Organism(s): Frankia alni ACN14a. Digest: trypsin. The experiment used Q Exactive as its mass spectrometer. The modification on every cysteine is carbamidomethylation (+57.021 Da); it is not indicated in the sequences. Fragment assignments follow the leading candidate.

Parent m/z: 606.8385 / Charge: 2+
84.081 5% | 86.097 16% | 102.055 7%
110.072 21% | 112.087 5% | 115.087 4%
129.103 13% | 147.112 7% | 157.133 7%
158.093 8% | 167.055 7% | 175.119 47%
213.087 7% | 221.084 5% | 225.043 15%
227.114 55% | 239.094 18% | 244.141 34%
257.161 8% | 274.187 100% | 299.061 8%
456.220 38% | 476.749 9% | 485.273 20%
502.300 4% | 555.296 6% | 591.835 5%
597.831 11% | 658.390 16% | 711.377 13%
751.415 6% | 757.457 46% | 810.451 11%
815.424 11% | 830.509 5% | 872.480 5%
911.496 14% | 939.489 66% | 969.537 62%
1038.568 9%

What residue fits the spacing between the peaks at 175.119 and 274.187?
gap=99.068; residue=valine (V); residue mass=99.068

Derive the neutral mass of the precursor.
First m/z − 1.00728, then × 2: 1211.662 Da.

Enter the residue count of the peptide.
Residues: 11.

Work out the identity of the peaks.
175.119 -> y1; 274.187 -> y2; 502.300 -> y4; 658.390 -> y6; 757.457 -> y7; 872.480 -> y8; 969.537 -> y9; 485.273 -> y9++; 244.141 -> b2; 456.220 -> b4; 555.296 -> b5; 711.377 -> b7; 810.451 -> b8; 939.489 -> b9; 1038.568 -> b10; 158.093 -> y1-NH3; 257.161 -> y2-NH3; 227.114 -> b2-NH3; 911.496 -> a9; 597.831 -> precursor-H2O++; 213.087 -> int(PD); 102.055 -> immonium E; 112.087 -> immonium R-NH3

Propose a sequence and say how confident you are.
SRPDVGVVEVR
Match confidence: confident, 99%
Runners-up: nothing close

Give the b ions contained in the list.
b2, b4, b5, b7, b8, b9 and b10.